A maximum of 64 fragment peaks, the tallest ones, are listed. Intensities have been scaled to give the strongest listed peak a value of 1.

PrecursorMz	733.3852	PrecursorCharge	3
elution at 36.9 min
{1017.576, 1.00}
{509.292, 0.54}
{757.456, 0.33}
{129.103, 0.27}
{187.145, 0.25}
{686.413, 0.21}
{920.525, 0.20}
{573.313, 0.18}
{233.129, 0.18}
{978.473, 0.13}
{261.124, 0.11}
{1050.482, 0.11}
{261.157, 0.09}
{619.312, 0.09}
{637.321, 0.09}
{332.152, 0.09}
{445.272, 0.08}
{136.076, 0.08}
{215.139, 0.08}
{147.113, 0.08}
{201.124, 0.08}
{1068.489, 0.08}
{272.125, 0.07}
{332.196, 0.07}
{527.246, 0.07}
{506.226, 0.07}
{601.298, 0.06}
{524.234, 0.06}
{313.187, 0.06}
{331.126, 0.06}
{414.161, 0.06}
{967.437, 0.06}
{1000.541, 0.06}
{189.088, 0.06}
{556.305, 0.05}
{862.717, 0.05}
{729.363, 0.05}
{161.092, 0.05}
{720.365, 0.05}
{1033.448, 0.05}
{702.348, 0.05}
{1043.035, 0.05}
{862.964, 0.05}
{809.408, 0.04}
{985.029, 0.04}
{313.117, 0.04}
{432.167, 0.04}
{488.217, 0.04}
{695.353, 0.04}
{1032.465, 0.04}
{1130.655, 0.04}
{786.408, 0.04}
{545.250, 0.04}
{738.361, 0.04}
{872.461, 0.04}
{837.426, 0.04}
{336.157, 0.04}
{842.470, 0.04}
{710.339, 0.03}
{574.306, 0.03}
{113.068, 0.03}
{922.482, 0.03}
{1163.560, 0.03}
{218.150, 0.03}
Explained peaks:
mz,ion
147.113,y1
261.157,y2
332.196,y3
445.272,y4
686.413,y6
757.456,y7
920.525,y8
1017.576,y9
509.292,y9^2+
1130.655,y10
189.088,b2
524.234,b5
637.321,b6
738.361,b7
967.437,b9
1068.489,b10
129.103,y1-H2O
556.305,y5-NH3
1000.541,y9-NH3
272.125,b3-H2O
506.226,b5-H2O
619.312,b6-H2O
720.365,b7-H2O
1050.482,b10-H2O
1163.560,b11-H2O
161.092,a2
187.145,int LT-CO
215.139,int LT
233.129,int PY-CO
261.124,int PY
313.117,int TND-H2O
313.187,int ALQ
331.126,int TND
336.157,int TYA
136.076,imm(Y)
Potential peptides:
1. TSTYALTNDTLPYALQIANK, probability 99%
Chemical formula: C98H156N24O33; Theoretical neutral mass: 2197.1267 Da; Error: +3.2 ppm; Organism: Methanococcus maripaludis; Residues the ladder does not order: T1-S2, T3-A5, N8-D9, L15-Q16

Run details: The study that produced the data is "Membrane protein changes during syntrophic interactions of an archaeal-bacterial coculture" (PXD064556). The study covers Nitratidesulfovibrio vulgaris str. Hildenborough and Methanococcus maripaludis S2. Sample details: treatment: monoculture; material: whole cells; medium: CCMA medium, anaerobic, 37 °C; time: stationary phase. Proteins were subjected to digestion with trypsin. Fragmentation by HCD; spectra measured on Orbitrap Exploris 480.